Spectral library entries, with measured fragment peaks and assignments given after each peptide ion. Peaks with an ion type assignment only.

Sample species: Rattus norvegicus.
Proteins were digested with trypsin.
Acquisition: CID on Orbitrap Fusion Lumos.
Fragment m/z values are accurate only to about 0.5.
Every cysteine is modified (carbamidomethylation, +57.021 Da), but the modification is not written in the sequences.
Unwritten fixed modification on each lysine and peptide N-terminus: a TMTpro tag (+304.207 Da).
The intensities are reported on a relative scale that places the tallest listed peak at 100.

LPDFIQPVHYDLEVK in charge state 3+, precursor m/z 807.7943
#1 mz=418.4 relInt=53 annotation=b1
#2 mz=419.3 relInt=18 annotation=b1 isotope
#3 mz=451.3 relInt=83 annotation=y1
#4 mz=550.4 relInt=60 annotation=y2
#5 mz=551.5 relInt=23 annotation=y2 isotope
#6 mz=604.6 relInt=70 annotation=y7(2+)
#7 mz=630.4 relInt=65 annotation=b3
#8 mz=631.4 relInt=18 annotation=b3 isotope
#9 mz=676.6 relInt=77 annotation=b9(2+)
#10 mz=679.4 relInt=48 annotation=y3
#11 mz=680.4 relInt=23 annotation=y3 isotope
#12 mz=702.7 relInt=85 annotation=y9(2+)
#13 mz=757.8 relInt=45 annotation=b10(2+)
#14 mz=777.4 relInt=50 annotation=b4
#15 mz=778.4 relInt=29 annotation=b4 isotope
#16 mz=792.5 relInt=57 annotation=y4
#17 mz=793.5 relInt=29 annotation=y4 isotope
#18 mz=815.8 relInt=25 annotation=b11(2+)
#19 mz=872.3 relInt=53 annotation=b12(2+)
#20 mz=890.6 relInt=43 annotation=b5
#21 mz=891.5 relInt=24 annotation=b5 isotope
#22 mz=896.9 relInt=73 annotation=y12(2+)
#23 mz=907.6 relInt=68 annotation=y5
#24 mz=908.6 relInt=36 annotation=y5 isotope
#25 mz=936.9 relInt=100 annotation=b13(2+)
#26 mz=1003.0 relInt=57 annotation=y14(2+)
#27 mz=1018.6 relInt=94 annotation=b6
#28 mz=1019.6 relInt=61 annotation=b6 isotope
#29 mz=1070.6 relInt=57 annotation=y6
#30 mz=1071.6 relInt=40 annotation=y6 isotope
#31 mz=1207.7 relInt=23 annotation=y7
#32 mz=1208.7 relInt=21 annotation=y7 isotope
#33 mz=1214.7 relInt=34 annotation=b8
#34 mz=1215.7 relInt=32 annotation=b8 isotope
Assignment confidence: 99%

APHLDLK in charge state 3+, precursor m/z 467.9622
#1 mz=282.9 relInt=2 annotation=y2(2+)
#2 mz=305.8 relInt=66 annotation=b3(2+)
#3 mz=348.4 relInt=3 annotation=a1
#4 mz=362.4 relInt=20 annotation=b4(2+)
#5 mz=376.3 relInt=10 annotation=b1
#6 mz=377.2 relInt=1 annotation=b1 isotope
#7 mz=396.9 relInt=2 annotation=y4(2+)
#8 mz=419.8 relInt=100 annotation=b5(2+)
#9 mz=451.3 relInt=43 annotation=y1
#10 mz=452.3 relInt=6 annotation=y1 isotope
#11 mz=462.1 relInt=24 annotation=parent-H2O(3+)
#12 mz=473.3 relInt=12 annotation=b2
#13 mz=474.4 relInt=1 annotation=b2 isotope
#14 mz=476.3 relInt=6 annotation=b6(2+)
#15 mz=564.4 relInt=30 annotation=y2
#16 mz=565.4 relInt=5 annotation=y2 isotope
#17 mz=610.4 relInt=19 annotation=b3
#18 mz=611.4 relInt=4 annotation=b3 isotope
#19 mz=679.5 relInt=43 annotation=y3
#20 mz=680.4 relInt=9 annotation=y3 isotope
#21 mz=774.5 relInt=3 annotation=y4-H2O
#22 mz=775.5 relInt=3 annotation=y4-NH3
#23 mz=776.5 relInt=2 annotation=y4-NH3 isotope
#24 mz=792.5 relInt=15 annotation=y4
#25 mz=793.6 relInt=4 annotation=y4 isotope
Assignment confidence: 99%

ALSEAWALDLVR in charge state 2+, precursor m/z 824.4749
#1 mz=376.3 relInt=56 annotation=b1
#2 mz=387.4 relInt=90 annotation=y3
#3 mz=489.3 relInt=45 annotation=b2
#4 mz=686.4 relInt=35 annotation=y6
#5 mz=705.4 relInt=56 annotation=b4
#6 mz=776.5 relInt=91 annotation=b5
#7 mz=815.5 relInt=76 annotation=parent-H2O(2+)
#8 mz=872.6 relInt=40 annotation=y7
#9 mz=934.5 relInt=64 annotation=a6
#10 mz=943.6 relInt=61 annotation=y8
#11 mz=944.7 relInt=42 annotation=y8 isotope
#12 mz=962.7 relInt=64 annotation=b6
#13 mz=1033.6 relInt=45 annotation=b7
#14 mz=1146.8 relInt=41 annotation=b8
#15 mz=1147.6 relInt=37 annotation=b8 isotope
#16 mz=1159.6 relInt=86 annotation=y10
#17 mz=1261.7 relInt=100 annotation=b9
#18 mz=1262.7 relInt=35 annotation=b9 isotope
#19 mz=1272.7 relInt=87 annotation=y11
Assignment confidence: 99%